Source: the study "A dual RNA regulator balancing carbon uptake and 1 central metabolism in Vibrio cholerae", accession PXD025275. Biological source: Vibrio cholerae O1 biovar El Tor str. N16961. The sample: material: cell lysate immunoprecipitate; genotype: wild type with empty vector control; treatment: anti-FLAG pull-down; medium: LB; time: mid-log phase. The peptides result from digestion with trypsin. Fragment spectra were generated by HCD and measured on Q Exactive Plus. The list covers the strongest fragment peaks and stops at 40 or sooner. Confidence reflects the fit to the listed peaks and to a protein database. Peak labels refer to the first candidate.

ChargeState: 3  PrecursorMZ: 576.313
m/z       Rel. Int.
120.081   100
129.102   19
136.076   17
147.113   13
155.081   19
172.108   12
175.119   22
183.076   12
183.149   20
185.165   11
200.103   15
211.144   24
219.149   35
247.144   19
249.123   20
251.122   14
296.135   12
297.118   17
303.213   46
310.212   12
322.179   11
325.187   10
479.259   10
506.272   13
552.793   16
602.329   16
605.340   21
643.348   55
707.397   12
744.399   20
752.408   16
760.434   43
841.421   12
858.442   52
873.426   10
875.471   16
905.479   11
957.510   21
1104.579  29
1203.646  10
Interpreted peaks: 175.119: y1 +R; 303.213: y2 +K; 643.348: y5 +PQD; 322.179: y5++; 744.399: y6 +T; 858.442: y7 +N; 957.510: y8 +V; 479.259: y8++; 1104.579: y9 +F; 552.793: y9++; 1203.646: y10 +V; 602.329: y10++; 707.397: y12++ +PL; 200.103: b2 +QA; 841.421: y7-NH3; 183.076: b2-NH3; 296.135: b3-H2O; 297.118: b3-NH3; 506.272: b5-H2O; 605.340: b6-H2O; 752.408: b7-H2O; 172.108: a2; 183.149: internal PL-CO; 211.144: internal PL; 219.149: internal VF-CO; 247.144: internal VF; 310.212: internal PLV; 325.187: internal NPL; 120.081: imm F
Ranked matches:
* QANPLVFVNTPQDKR, 99%
Modified residues: none; Elemental formula: C76H123N23O23; Theoretical neutral mass: 1725.9162 Da; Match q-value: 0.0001; From protein: DUF2987 domain-containing protein (VC_1431, Q9KS30); Protein positions: 96-110; Taxon: Vibrio cholerae; Neutral mass: 1725.917 Da; Stretches of unproven order: Q1-A2, P4-L5, P11-D13